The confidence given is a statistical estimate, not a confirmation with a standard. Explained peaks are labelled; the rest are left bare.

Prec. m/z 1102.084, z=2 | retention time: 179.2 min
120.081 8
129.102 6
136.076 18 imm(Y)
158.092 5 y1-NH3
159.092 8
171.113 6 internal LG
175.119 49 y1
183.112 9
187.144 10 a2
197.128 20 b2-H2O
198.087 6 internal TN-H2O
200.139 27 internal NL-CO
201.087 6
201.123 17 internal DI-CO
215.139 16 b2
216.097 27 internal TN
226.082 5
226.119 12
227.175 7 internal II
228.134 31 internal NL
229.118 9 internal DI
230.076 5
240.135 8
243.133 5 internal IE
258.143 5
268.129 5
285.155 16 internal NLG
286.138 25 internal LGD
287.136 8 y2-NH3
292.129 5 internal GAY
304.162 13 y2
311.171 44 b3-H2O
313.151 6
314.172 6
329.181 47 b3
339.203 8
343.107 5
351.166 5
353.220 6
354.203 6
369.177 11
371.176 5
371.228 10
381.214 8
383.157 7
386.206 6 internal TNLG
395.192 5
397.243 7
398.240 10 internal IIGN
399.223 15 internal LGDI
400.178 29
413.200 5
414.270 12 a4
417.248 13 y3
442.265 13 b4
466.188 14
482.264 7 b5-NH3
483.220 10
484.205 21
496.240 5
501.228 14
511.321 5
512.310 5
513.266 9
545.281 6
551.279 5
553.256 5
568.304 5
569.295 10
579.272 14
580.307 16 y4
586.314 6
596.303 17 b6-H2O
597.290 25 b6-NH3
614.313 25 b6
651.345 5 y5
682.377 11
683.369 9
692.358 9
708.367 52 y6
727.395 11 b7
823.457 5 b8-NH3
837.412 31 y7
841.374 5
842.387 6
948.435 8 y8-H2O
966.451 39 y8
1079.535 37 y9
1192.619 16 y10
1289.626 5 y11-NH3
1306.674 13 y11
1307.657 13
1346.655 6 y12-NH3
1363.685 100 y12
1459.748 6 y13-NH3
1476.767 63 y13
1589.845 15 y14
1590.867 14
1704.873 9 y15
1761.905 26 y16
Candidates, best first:
#1 ITNLGDIIGNLIEEGAYIER: 0.99
Mods: none
Chemical formula: C97H159N25O33
Matched intensity: 71%
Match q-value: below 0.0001
From protein: DNA gyrase subunit B (gyrB, B4F0U8)
Location: 690-709
Protein's organism: Proteus mirabilis
Neutral mass: 2202.153 Da
Residues the ladder does not order: I1-T2

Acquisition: The study covers Candida albicans and Proteus mirabilis HI4320. Enzyme used for proteolysis: trypsin. Spectrometer: Q Exactive HF.